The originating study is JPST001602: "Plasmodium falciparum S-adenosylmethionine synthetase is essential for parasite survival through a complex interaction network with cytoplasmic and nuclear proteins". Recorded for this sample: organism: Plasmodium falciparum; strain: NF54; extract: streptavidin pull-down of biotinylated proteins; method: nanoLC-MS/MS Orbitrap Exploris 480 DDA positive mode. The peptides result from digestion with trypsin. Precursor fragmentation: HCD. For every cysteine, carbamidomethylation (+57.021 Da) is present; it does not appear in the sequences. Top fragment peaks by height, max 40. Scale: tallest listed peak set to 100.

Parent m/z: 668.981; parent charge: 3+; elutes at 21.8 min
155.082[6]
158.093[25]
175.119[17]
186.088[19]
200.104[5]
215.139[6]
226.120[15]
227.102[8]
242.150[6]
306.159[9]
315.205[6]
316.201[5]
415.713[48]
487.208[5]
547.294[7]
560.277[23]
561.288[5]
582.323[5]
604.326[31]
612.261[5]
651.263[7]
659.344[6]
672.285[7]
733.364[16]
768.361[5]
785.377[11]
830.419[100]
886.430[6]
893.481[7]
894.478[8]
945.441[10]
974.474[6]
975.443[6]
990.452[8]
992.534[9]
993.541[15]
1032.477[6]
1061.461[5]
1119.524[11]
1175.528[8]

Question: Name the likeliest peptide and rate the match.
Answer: NADNKELTSSDPEGQIMR (confidence 99%)

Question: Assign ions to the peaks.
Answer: 158.093: a2; 175.119: y1; 186.088: b2; 215.139: LT internal; 227.102: PE internal; 242.150: QI internal; 306.159: y2; 415.713: y7^2+; 547.294: y4; 604.326: y5; 672.285: b6; 733.364: y6; 768.361: b7-NH3; 785.377: b7; 830.419: y7; 886.430: b8; 945.441: y8; 1032.477: y9; 1119.524: y10; 1175.528: b11

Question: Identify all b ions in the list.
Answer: b2, b6, b7, b8 and b11.

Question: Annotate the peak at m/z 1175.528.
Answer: At m/z 1175.528 the ion is b11, which denotes the first 11 residues (NADNKELTSSD), charge 1+.